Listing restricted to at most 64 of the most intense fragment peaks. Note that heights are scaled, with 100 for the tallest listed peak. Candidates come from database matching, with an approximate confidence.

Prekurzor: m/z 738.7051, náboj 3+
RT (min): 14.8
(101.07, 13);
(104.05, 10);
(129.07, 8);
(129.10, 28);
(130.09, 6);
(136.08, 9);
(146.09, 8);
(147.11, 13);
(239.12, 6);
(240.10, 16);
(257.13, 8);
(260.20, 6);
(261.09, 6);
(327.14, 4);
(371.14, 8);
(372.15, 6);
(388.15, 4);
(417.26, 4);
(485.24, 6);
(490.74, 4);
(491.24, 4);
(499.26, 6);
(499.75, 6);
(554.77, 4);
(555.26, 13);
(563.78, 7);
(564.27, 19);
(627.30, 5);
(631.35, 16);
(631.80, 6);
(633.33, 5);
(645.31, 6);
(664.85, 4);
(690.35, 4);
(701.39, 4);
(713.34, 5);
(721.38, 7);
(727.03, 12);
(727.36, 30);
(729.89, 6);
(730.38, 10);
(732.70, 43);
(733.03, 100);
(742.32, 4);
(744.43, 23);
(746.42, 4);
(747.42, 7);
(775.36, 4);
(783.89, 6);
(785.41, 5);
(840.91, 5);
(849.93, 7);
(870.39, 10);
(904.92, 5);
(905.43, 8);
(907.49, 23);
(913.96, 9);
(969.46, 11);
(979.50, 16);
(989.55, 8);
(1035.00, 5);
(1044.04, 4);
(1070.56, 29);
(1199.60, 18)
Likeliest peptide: QQMEKNQKEYYLNEQIK
Match confidence: 98%
Modifications: none
Molecular formula: C96H152N26O32S
Theoretical neutral mass: 2213.0787 Da
Precursor error: +6.7 ppm
Share of listed intensity explained: 69%
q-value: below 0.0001
Measured neutral mass: 2213.093 Da
Residues whose order the peaks leave open: M3-K5, N6-K8, N13-Q15
Fragment assignments: 733.03 -> p-NH3³⁺, 732.70 -> p-H2O³⁺, 1070.56 -> y8, 129.10 -> y1-H2O, 744.43 -> y6, 907.49 -> y7, 564.27 -> b9-NH3²⁺, 1199.60 -> y9, 979.50 -> y15²⁺, 240.10 -> b2-NH3, 631.35 -> y5, 101.07 -> a1, 147.11 -> y1, 870.39 -> b7-NH3, 104.05 -> immonium M, 136.08 -> immonium Y, 257.13 -> b2, 905.43 -> b14-H2O²⁺ 13C, 371.14 -> b3-NH3, 563.78 -> b9-H2O²⁺, 239.12 -> b2-H2O, 499.26 -> b8-H2O²⁺, 260.20 -> y2, 372.15 -> internal NEQ, 261.09 -> internal ME, 645.31 -> b5, 485.24 -> internal LNEQ, 130.09 -> y1-NH3, 904.92 -> b14-H2O²⁺, 627.30 -> b5-H2O, 785.41 -> y12²⁺, 742.32 -> b6-NH3, 327.14 -> internal YY

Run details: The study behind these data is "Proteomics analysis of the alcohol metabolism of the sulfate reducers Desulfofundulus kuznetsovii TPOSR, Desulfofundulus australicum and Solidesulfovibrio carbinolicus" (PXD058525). Mid-exponential cells pelleted, sonicated, reduced (DTT), urea-denatured, acrylamide-alkylated, protein aggregation capture on magnetic beads, on-bead trypsin digestion, C8 cleanup; label-free nLC-MS/MS on Orbitrap Exploris 480. Experimental condition: material: cells; genotype: wild type; treatment: electron donor: ethanol; dose: 20 mM; medium: sulfate basal medium with cobalt and vitamin B12; time: mid-exponential phase. Enzyme used for proteolysis: trypsin. Instrument used: Orbitrap Exploris 480. Fragmentation used: HCD.